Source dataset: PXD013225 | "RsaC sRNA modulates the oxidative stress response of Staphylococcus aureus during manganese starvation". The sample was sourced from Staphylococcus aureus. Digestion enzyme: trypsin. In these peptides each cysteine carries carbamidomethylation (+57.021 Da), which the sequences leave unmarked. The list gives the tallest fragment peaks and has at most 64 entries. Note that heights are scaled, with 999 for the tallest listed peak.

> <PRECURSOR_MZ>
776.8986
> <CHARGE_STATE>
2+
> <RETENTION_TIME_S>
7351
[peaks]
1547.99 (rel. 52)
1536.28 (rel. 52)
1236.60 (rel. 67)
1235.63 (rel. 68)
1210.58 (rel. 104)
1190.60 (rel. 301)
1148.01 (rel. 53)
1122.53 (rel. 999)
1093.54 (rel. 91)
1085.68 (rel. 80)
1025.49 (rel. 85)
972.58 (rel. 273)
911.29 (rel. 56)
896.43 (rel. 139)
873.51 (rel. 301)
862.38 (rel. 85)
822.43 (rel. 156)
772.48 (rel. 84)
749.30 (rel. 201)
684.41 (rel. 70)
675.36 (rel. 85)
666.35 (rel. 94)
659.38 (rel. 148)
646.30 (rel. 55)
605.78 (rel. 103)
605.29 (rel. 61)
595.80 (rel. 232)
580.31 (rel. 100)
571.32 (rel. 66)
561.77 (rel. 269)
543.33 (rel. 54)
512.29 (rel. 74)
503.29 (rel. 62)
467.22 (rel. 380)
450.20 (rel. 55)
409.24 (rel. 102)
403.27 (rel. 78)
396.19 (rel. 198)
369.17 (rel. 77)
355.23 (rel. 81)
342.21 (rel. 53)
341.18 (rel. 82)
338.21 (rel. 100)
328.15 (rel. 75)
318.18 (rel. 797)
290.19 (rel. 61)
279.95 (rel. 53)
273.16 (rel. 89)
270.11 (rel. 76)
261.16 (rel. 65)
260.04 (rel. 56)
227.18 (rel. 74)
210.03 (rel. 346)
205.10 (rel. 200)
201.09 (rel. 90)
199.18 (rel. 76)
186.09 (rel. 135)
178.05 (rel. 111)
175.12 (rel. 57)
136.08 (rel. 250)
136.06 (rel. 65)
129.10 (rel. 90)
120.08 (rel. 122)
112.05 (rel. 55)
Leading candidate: FGILPETEYEINK
Confidence: 99%
Next best: none close
Calculated mass: 1551.7821 Da | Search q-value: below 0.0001 | Measured neutral mass: 1551.783 Da | Order not shown by the fragments: F1-G2, P5-E6, T7-E8, E10-I11, N12-K13
Annotated peaks: y9 1122.53, b3 318.18, y9^2 561.77, imm Y 136.08, int. PETEYE 749.30, b2 205.10, y7 896.43, imm F 120.08, y5 666.35, y1-H2O 129.10, int. PET 328.15, y10 1235.63, y2 261.16, y4 503.29, a3 290.19